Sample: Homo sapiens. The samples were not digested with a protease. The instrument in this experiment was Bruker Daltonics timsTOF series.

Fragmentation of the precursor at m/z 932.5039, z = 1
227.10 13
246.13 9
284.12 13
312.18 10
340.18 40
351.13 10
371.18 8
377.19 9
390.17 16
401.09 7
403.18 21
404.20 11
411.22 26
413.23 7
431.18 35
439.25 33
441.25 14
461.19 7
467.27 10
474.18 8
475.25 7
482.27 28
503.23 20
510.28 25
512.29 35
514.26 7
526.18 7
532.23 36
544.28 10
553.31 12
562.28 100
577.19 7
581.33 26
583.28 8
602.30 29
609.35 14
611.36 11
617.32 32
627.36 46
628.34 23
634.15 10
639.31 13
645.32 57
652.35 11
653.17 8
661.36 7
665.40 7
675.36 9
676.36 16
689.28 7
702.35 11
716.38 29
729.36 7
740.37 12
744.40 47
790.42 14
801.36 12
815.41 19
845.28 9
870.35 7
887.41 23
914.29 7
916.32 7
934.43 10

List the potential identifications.
AAYPEIVAV (0.99)

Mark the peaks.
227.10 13 ?
246.13 9 ?
284.12 13 ?
312.18 10 ?
340.18 40 int PEI
351.13 10 ?
371.18 8 ?
377.19 9 ?
390.17 16 ?
401.09 7 ?
403.18 21 b(4)
404.20 11 ?
411.22 26 ?
413.23 7 int EIVA
431.18 35 ?
439.25 33 int PEIV
441.25 14 ?
461.19 7 int AYPE
467.27 10 ?
474.18 8 ?
475.25 7 ?
482.27 28 ?
503.23 20 int YPEI
510.28 25 int PEIVA
512.29 35 y(5)-H2O
514.26 7 ?
526.18 7 ?
532.23 36 b(5)
544.28 10 ?
553.31 12 ?
562.28 100 ?
577.19 7 ?
581.33 26 ?
583.28 8 ?
602.30 29 ?
609.35 14 y(6)-H2O
611.36 11 ?
617.32 32 a(6)
627.36 46 y(6)
628.34 23 ?
634.15 10 ?
639.31 13 ?
645.32 57 b(6)
652.35 11 ?
653.17 8 ?
661.36 7 ?
665.40 7 ?
675.36 9 ?
676.36 16 ?
689.28 7 ?
702.35 11 ?
716.38 29 a(7)
729.36 7 ?
740.37 12 ?
744.40 47 b(7)
790.42 14 y(7)
801.36 12 ?
815.41 19 b(8)
845.28 9 ?
870.35 7 ?
887.41 23 ?
914.29 7 ?
916.32 7 ?
934.43 10 ?

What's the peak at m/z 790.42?
m/z 790.42 is due to y(7), that is, the last 7 residues (YPEIVAV), charge 1+.